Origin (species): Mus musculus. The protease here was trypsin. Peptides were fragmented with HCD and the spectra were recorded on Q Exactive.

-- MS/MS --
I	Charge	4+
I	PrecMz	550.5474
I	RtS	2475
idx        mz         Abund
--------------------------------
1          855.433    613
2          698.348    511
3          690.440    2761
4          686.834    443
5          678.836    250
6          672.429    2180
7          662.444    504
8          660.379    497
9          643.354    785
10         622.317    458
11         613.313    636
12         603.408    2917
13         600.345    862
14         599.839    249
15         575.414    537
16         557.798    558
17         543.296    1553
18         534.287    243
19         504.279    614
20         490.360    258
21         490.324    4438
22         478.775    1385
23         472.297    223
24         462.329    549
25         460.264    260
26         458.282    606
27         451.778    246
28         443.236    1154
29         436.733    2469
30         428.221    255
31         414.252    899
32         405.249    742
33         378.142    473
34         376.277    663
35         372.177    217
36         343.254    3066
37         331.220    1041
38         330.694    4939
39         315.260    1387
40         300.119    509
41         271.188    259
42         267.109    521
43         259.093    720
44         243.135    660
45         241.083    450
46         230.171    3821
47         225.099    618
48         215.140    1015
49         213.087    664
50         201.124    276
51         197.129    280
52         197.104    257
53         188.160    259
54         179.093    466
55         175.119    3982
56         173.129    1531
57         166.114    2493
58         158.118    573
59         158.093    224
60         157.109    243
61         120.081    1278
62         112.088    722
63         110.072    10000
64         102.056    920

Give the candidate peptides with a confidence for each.
(tmt)-IFLSHEELEPDSIERR - 0.99

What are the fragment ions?
102.056 [imm(E)], 110.072 [imm(H)], 112.088 [imm(R-NH3)], 120.081 [imm(F)], 157.109 [y(1)-H2O], 158.093 [y(1)-NH3], 166.114 [y(2)^2], 173.129 [internal LS-CO], 175.119 [y(1)], 197.104 [internal SH-CO], 201.124 [internal LS], 213.087 [internal PD], 215.140 [internal EL-CO], 225.099 [internal SH], 230.171 [tag ion], 241.083 [internal EE-H2O], 243.135 [internal EL], 259.093 [internal EE], 267.109 [internal HE], 300.119 [internal PDS], 315.260 [a(1)], 330.694 [y(5)^2], 331.220 [y(2)], 343.254 [b(1)], 372.177 [internal EEL], 405.249 [b(5)-H2O^2], 414.252 [b(5)^2], 428.221 [y(7)-NH3^2], 436.733 [y(7)^2], 443.236 [y(3)-NH3], 460.264 [y(3)], 462.329 [a(2)], 478.775 [b(6)^2], 490.324 [b(2)], 534.287 [b(7)-H2O^2], 543.296 [b(7)^2], 557.798 [y(9)^2], 575.414 [a(3)], 599.839 [b(8)^2], 603.408 [b(3)], 613.313 [y(10)-H2O^2], 622.317 [y(10)^2], 643.354 [y(5)-NH3], 660.379 [y(5)], 662.444 [a(4)], 672.429 [b(4)-H2O], 686.834 [y(11)^2], 690.440 [b(4)], 698.348 [internal PDSIER], 855.433 [y(14)^2]

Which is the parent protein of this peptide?
Multidrug resistance-associated protein 1 (Abcc1, O35379), residues 619 to 634.

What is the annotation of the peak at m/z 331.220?
m/z 331.220 represents y(2), namely the last 2 residues (RR), charge 1+.

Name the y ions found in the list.
y1, y2, y3, y5, y7, y9, y10, y11 and y14.